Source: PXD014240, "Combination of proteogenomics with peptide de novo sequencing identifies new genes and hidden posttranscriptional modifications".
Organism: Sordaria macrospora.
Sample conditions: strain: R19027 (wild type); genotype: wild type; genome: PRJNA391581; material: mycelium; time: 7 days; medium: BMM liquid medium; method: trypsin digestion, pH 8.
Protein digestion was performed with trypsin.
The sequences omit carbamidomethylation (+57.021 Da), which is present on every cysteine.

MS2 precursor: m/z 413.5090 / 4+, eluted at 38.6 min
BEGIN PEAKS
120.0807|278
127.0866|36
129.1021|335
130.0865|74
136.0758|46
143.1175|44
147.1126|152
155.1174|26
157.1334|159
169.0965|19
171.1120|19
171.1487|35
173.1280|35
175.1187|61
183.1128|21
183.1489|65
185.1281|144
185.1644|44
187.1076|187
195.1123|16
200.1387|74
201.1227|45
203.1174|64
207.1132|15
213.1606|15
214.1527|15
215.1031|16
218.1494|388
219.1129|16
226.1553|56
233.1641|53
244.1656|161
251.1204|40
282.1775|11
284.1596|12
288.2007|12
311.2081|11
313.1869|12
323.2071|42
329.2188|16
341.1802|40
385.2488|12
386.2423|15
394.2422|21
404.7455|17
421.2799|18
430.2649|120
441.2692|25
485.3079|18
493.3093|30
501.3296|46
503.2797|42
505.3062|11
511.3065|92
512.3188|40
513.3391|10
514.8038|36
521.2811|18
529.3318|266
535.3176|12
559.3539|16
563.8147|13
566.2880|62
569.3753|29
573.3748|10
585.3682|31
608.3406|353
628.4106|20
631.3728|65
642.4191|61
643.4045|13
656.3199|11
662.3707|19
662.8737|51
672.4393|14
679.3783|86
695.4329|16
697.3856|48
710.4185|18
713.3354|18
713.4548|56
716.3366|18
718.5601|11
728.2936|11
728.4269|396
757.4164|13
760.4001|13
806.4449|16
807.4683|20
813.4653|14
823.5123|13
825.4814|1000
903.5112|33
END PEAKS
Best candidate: KTVTVLAIPPKGLDAK, secure
PTMs: none | Elemental formula: C76H135N19O21 | Error: -0.7 ppm | Share of listed intensity explained: 65% | Bond coverage: 11 of 15 | Precursor neutral mass: 1650.007 Da | Stretches of unproven order: K1-V3, G12-D14
Identified fragments:
129.1021,y1-H2O
130.0865,y1-NH3
143.1175,int GL-CO
147.1126,y1
157.1334,int LA-CO
171.1120,int GL
185.1281,int LA
185.1644,int VL-CO
195.1123,int PP
200.1387,y2-H2O
201.1227,y2-NH3
213.1606,int VL
218.1494,y2
226.1553,int PK
311.2081,b3-H2O
323.2071,int PPK
329.2188,b3
430.2649,b4
493.3093,int PPKGL
503.2797,y5
505.3062,y10(2+)
529.3318,b5
608.3406,int PPKGLD
631.3728,y6
642.4191,b6
695.4329,b7-H2O
710.4185,y7-H2O
713.4548,b7
728.4269,y7
807.4683,y8-H2O
825.4814,y8